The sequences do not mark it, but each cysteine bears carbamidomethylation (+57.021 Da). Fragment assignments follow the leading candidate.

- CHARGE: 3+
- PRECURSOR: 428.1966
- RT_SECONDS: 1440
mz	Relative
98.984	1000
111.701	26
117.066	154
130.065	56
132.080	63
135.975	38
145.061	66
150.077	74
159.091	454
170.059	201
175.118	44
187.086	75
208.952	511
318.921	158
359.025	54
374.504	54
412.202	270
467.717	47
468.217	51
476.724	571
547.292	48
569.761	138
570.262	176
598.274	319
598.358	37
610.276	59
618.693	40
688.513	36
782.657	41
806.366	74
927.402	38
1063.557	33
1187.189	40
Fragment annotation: 117.066 = a(2) | 145.061 = b(2) | 159.091 = immonium W | 175.118 = y(1) | 412.202 = y(6)++ | 467.717 = y(7)-H2O++ | 468.217 = y(7)-H2O++ isotope | 476.724 = y(7)++ | 569.761 = y(8)++ | 570.262 = y(8)++ isotope | 598.274 = y(9)++ | 610.276 = y(4) | 806.366 = y(6)-NH3
What it could be:
- SGWEGRFCQR (0.99)
Mods: only the fixed ones
Molecular formula: C54H79N19O16S
Matched intensity: 48%
Cleavages seen: 6 of 9
From protein: Vitamin K-dependent protein C (PROC, P04070)

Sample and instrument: Taxon: Homo sapiens. Experimental condition: material: urine; method: MStern blot, Q Exactive, 75 min gradient, DDA. Proteolytic enzyme: trypsin. How were the ions fragmented? By HCD.